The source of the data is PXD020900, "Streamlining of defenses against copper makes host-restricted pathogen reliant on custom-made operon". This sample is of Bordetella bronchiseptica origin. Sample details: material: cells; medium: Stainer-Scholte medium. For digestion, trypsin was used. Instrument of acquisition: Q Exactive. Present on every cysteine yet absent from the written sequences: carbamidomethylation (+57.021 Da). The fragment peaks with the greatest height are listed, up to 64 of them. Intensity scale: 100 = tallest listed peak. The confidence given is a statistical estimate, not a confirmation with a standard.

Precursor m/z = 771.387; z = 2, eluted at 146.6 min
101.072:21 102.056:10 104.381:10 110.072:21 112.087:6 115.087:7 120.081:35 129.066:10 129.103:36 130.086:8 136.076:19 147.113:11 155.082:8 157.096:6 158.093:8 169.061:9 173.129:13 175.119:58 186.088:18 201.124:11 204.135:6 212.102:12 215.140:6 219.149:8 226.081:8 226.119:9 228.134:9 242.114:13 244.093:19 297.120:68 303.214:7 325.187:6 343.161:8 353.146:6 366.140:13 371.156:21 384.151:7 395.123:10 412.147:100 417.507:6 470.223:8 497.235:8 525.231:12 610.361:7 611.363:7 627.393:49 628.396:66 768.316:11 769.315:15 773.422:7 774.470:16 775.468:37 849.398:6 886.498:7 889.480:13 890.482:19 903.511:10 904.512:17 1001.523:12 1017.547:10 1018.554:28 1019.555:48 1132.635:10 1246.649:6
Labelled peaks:
m/z 101.072: imm(Q)
m/z 102.056: imm(E)
m/z 112.087: imm(R-NH3)
m/z 120.081: imm(F)
m/z 158.093: y1-NH3
m/z 169.061: b2
m/z 175.119: y1
m/z 297.120: b3
m/z 303.214: y2
m/z 325.187: internal PNL
m/z 343.161: internal DLN
m/z 384.151: a4
m/z 395.123: b4-NH3
m/z 412.147: b4
m/z 497.235: a5
m/z 525.231: b5
m/z 627.393: y5
m/z 768.316: b7
m/z 774.470: y6
m/z 903.511: y7
m/z 1017.547: y8
Interpretation: (pyro)-QGQDLNEFPNLKR
Certainty: high
PTMs: cyclisation to pyroglutamate on the N-terminus; Formula: C67H104N20O22; Monoisotopic mass: 1540.7634 Da; From protein: Glutathione S-transferase (L490_2703, A0ABR4RJC6); Residues: 175-187; Species: Bordetella bronchiseptica; Order taken from the database: Q1-G2, P9-L11